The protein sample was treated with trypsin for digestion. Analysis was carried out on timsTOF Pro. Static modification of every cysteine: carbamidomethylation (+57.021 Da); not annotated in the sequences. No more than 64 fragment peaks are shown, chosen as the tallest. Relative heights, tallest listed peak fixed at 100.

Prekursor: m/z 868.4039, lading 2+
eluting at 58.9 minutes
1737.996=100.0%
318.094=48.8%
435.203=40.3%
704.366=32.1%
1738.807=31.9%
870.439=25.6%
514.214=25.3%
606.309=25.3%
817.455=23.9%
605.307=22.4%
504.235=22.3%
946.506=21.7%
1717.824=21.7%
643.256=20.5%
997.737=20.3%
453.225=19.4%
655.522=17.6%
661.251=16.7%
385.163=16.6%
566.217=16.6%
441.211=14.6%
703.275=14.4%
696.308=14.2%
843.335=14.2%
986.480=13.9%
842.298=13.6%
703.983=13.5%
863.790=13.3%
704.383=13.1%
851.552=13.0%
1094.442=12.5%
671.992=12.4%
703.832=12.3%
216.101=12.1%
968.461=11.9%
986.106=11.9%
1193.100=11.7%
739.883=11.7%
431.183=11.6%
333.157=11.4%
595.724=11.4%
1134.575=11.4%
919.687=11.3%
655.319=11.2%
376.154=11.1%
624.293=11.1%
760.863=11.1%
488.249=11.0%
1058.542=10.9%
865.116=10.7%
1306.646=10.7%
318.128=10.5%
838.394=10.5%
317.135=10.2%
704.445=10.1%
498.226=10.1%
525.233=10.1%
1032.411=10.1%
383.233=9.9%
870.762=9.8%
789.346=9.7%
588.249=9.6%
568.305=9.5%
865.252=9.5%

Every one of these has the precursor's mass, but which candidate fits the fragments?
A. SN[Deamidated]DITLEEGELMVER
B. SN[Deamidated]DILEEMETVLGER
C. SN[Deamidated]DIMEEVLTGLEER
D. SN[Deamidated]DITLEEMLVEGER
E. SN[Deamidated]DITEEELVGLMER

Answer E: SN[Deamidated]DITEEELVGLMER.

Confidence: good
Assigned peaks: b3 318.09, b4 431.18, y3 435.20, b5-H2O 514.21, y5 605.31, b6-H2O 643.26, y6 704.38, y7 817.46, y8 946.51